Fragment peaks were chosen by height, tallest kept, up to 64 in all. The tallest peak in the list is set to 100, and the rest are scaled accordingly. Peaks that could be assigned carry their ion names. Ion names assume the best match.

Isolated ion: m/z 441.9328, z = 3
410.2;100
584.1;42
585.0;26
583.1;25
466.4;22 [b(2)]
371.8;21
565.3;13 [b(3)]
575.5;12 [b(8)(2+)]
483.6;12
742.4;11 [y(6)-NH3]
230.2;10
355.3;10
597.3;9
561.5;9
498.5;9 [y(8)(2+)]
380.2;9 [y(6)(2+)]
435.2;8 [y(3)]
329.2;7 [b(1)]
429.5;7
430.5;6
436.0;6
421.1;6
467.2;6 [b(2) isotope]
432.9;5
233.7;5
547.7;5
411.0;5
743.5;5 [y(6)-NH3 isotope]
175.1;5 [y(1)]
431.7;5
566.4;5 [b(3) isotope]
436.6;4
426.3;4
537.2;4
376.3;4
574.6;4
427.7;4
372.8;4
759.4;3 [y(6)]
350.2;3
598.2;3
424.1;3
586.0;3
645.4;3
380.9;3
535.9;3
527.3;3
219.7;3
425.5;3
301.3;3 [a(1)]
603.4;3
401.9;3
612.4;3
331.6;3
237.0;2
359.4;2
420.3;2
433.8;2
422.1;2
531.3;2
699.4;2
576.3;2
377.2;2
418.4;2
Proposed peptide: [TMT6plex]-VHVPARPYR (confidence 99%)
Modifications: a TMT 6/10/11-plex tag on the N-terminus
Chemical formula: C58[13C]4H99N18[15N]O13
Monoisotopic mass: 1322.7774 Da
Mass error: -0.6 ppm
Bonds covered: 5 of 8
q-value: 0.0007
Source protein: Proliferation marker protein Ki-67 (MKI67, P46013)
Observed mass: 1322.777 Da

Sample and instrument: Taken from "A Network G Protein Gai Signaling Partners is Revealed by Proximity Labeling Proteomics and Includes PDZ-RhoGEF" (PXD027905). Sample source (organism): Homo sapiens. The protease used was trypsin. Instrument: Orbitrap Fusion, CID. Fragment m/z values are accurate only to about 0.5.